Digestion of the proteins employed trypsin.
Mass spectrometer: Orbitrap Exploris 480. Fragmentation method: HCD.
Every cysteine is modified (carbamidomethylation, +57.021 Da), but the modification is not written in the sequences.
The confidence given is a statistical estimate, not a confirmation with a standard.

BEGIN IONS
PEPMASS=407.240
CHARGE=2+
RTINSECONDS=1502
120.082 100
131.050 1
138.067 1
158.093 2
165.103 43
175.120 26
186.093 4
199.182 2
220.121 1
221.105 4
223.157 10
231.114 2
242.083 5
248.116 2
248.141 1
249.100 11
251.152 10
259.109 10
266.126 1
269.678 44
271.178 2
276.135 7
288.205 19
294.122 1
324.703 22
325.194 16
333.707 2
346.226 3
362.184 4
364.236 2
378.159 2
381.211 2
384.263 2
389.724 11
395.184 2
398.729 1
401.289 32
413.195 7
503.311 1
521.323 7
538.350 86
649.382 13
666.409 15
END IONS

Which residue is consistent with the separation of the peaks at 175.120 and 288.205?
Taking the difference yields 113.085, in agreement with leucine or isoleucine (L/I), residue mass 113.084.

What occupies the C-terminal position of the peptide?
Arginine (R)

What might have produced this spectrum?
  HGAFLIR, probability 90%

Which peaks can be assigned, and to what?
175.120: y1, 288.205: y2, 401.289: y3, 266.126: b3, 413.195: b4, 158.093: y1-NH3, 271.178: y2-NH3, 384.263: y3-NH3, 248.116: b3-H2O, 395.184: b4-H2O, 398.729: precursor-NH3++, 276.135: internal-GAF, 120.082: imm(F)

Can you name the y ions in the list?
y1, y2 and y3.

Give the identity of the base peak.
The ion at m/z 120.082 is imm(F), corresponding to the immonium ion of phenylalanine.

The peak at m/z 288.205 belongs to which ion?
The m/z 288.205 peak is y2, meaning the last 2 residues (IR), charge 1+.

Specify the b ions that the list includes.
b3 and b4.